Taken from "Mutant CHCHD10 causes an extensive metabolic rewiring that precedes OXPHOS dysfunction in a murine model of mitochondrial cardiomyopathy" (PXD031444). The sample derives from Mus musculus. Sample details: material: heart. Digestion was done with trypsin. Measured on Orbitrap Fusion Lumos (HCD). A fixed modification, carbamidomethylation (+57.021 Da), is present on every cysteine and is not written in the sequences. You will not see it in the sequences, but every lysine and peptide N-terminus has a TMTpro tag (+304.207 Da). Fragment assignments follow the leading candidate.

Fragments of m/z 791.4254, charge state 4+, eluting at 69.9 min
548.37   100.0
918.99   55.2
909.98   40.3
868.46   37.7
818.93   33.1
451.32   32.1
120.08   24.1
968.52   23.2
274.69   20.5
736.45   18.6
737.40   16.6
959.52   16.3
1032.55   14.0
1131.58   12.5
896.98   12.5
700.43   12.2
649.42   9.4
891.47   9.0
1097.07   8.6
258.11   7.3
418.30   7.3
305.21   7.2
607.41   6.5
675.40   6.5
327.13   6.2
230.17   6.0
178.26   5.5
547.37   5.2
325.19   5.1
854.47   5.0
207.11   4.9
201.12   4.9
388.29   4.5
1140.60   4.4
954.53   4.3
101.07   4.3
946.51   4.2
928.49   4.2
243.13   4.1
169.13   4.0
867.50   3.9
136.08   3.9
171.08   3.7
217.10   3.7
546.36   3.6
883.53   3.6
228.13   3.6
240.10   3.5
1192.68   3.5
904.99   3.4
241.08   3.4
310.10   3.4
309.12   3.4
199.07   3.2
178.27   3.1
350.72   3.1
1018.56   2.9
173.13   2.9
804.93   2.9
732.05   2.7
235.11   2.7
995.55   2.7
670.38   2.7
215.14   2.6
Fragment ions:
101.07  Imm-Q
120.08  Imm-F
136.08  Imm-Y
173.13  int(VT-CO)
201.12  int(VT)
207.11  int(SF-CO)
217.10  int(SF-H2O)
228.13  int(VQ)
235.11  int(SF)
240.10  int(QE-H2O)
258.11  int(QE)
274.69  y2^2+
305.21  tag ion
418.30  b1
451.32  y1
546.36  b2
548.37  y2
649.42  y3
675.40  b3
736.45  y4
737.40  b10^2+
818.93  b11^2+
868.46  b12^2+
883.53  y5
891.47  b5
909.98  y13^2+
918.99  b13^2+
959.52  b14-H2O^2+
968.52  b14^2+
1032.55  b15^2+
1097.07  b16^2+
1131.58  b17-H2O^2+
1140.60  b17^2+
Ranked matches:
1. LQESEPIRSEYVTVQESFSTPK (0.99)
Molecular formula: C128[13C]14H226N30[15N]4O46 | Mass error: -0.5 ppm | From protein: Platelet endothelial cell adhesion molecule (Pecam1, Q08481) | Residues: 205-226